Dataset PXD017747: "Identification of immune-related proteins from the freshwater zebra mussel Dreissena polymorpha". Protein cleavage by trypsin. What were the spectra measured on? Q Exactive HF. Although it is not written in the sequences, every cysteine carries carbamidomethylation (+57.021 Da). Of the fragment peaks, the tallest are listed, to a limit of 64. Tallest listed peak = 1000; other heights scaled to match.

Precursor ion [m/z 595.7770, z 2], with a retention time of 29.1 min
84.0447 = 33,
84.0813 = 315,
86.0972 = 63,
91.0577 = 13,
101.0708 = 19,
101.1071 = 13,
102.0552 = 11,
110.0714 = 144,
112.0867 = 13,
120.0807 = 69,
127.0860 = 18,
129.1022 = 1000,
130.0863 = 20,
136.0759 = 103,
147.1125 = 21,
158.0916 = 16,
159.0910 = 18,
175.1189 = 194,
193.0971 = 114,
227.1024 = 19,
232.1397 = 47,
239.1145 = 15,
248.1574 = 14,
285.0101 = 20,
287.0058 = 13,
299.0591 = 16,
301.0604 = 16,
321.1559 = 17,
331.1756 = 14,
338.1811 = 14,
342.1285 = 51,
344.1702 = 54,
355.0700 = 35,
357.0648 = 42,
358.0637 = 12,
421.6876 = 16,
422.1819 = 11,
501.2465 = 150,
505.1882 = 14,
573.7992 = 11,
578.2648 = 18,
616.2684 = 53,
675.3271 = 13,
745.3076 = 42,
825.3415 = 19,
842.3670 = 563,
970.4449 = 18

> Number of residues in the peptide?
It contains 9 residues.

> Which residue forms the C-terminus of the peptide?
Arginine, written R.

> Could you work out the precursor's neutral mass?
1189.539 Da, where the mass equals 2 times (m/z − 1.00728).

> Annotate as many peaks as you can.
175.12 -> y1; 338.18 -> y2; 501.25 -> y3; 616.27 -> y4; 745.31 -> y5; 842.37 -> y6; 421.69 -> y6²⁺; 970.44 -> y7; 158.09 -> y1-NH3; 321.16 -> y2-NH3; 825.34 -> y6-NH3; 331.18 -> b3-H2O; 193.10 -> a2; 342.13 -> int. PED; 505.19 -> int. PEDY; 84.04 -> Imm-E-H2O; 84.08 -> Imm-K-NH3; 101.11 -> Imm-K; 102.06 -> Imm-E; 112.09 -> Imm-R-NH3; 136.08 -> Imm-Y

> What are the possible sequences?
GYKPEDYYR [very high]